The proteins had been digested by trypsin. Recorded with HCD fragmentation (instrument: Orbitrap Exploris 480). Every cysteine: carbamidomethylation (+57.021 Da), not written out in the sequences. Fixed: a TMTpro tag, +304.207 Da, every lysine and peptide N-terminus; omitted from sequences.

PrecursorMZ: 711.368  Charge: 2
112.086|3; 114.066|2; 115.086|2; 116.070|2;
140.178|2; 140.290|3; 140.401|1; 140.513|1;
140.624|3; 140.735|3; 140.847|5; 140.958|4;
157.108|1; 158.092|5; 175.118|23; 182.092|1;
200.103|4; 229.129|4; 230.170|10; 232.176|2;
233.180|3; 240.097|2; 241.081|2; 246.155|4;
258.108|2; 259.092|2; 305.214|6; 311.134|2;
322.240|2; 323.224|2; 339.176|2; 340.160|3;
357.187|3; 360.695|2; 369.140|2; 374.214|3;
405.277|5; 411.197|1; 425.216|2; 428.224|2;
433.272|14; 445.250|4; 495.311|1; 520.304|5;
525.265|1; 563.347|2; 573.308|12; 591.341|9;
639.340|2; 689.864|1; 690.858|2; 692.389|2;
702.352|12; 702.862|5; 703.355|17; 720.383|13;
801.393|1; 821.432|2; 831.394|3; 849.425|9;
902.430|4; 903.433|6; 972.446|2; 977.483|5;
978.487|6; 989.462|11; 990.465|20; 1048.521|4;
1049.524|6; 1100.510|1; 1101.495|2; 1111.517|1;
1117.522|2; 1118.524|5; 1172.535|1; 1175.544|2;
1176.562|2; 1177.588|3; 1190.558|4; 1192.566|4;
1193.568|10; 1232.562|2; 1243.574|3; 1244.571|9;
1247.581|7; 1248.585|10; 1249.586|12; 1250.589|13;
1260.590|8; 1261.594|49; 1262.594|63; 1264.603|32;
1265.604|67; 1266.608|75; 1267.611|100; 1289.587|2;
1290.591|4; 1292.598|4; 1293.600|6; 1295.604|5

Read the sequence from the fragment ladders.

A precursor at m/z 711.368 with charge 2+ means a neutral mass of 1420.721 Da.

y-ion ladder, read starting at the C-terminus, from H2O plus a proton (19.018):
y1 175.118: +156.100 = R
y2 246.155: +71.037 = A
y3 374.214: +128.059 = Q
y4 445.250: +71.036 = A
y5 573.308: +128.058 = Q
y6 702.352: +129.044 = E
y7 831.394: +129.042 = E
y8 902.430: +71.036 = A
y9 989.462: +87.032 = S
Going from the last y ion to the whole peptide (MH+): 432.27 = Q with the terminal +304.21

b series | from N-terminus | start H+ (1.007):
b1 433.272: +432.265 = Q with the terminal +304.21
b2 520.304: +87.032 = S
b3 591.341: +71.037 = A
b4 720.383: +129.042 = E
b5 849.425: +129.042 = E
b6 977.483: +128.058 = Q
b7 1048.521: +71.038 = A
Step from the last b ion to MH+ less water: 355.20 = unidentified residues

The peptide that matches is QSAEEQAQAR, with a calculated mass of 1420.723 Da.

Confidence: 99%
Fragment annotation:
m/z 112.086: Imm-R-17
m/z 157.108: y1-18
m/z 158.092: y1-17
m/z 175.118: y1
m/z 229.129: y2-17
m/z 246.155: y2
m/z 305.214: whole tag
m/z 357.187: y3-17
m/z 374.214: y3
m/z 405.277: a1
m/z 428.224: y4-17
m/z 433.272: b1
m/z 445.250: y4
m/z 520.304: b2
m/z 563.347: a3
m/z 573.308: y5
m/z 591.341: b3
m/z 692.389: a4
m/z 702.352: y6
m/z 703.355: b4-17
m/z 720.383: b4
m/z 821.432: a5
m/z 831.394: y7
m/z 849.425: b5
m/z 902.430: y8
m/z 977.483: b6
m/z 978.487: b6 iso1
m/z 989.462: y9
m/z 1048.521: b7